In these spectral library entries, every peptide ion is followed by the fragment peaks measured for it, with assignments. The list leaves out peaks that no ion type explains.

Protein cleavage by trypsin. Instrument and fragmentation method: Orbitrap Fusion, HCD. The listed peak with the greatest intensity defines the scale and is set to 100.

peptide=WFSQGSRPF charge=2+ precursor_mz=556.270
778.38/100.0 y7
306.16/53.2 a2
159.09/43.1 W immonium
925.45/31.6 y8
563.29/29.4 y5
120.08/26.0 F immonium
691.35/16.6 y6
334.15/13.3 b2
263.14/11.4 y2
674.32/6.3 y6-17
547.76/5.6 prec-17^2+
421.19/5.3 b3
Conf.: 99%

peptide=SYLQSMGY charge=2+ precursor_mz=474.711
136.07/100.0 Y immonium
182.08/94.5 y1
239.10/76.1 y2
223.11/74.1 a2
251.10/43.9 b2
104.05/18.1 M immonium
364.18/11.4 b3
311.17/8.9 LQS-18 internal
101.07/7.8 Q immonium
329.18/7.7 LQS internal
276.10/6.7 SMG internal
Conf.: 85%

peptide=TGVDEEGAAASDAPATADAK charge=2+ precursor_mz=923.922
673.35/100.0 y7
333.17/66.4 y3
946.45/61.2 y10
1216.57/57.0 y14
1088.51/55.9 y12
1017.48/55.5 y11
201.12/50.8 y2-17
159.07/49.3 b2
744.39/48.9 y8
456.20/45.0 PATAD internal
505.26/43.5 y5
218.15/37.5 y2
373.17/35.3 b4
Conf.: 99%